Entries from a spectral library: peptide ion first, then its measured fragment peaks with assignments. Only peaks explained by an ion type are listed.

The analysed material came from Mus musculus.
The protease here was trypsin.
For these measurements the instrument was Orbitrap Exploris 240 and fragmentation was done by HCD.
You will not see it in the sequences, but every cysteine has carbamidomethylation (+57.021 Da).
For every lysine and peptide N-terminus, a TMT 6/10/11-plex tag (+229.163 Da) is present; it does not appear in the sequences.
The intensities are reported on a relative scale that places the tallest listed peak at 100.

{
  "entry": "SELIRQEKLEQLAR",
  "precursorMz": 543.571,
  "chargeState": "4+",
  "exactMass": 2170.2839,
  "peakList": {"112.085": [19, "imm R-NH3"],"158.090": [16, "y1-NH3"],"175.116": [100, "y1"],"230.166": [37, "cleaved tag"],"317.196": [12, "b1"],"418.245": [12, "a2"],"446.238": [61, "b2"],"487.291": [33, "y4"],"519.316": [13, "b9^3"],"519.650": [14, "b9^3 isotope"],"559.320": [85, "b3"],"562.329": [46, "b10^3"],"605.014": [42, "b11^3"],"608.356": [12, "y8^2"],"616.330": [18, "y5"],"642.709": [32, "b12^3"],"663.873": [23, "y9-NH3^2"],"729.414": [37, "y6"],"741.920": [18, "y10-NH3^2"],"742.421": [18, "y10-NH3^2 isotope"],"798.459": [16, "y11-NH3^2"]}
}
Assignment confidence: very high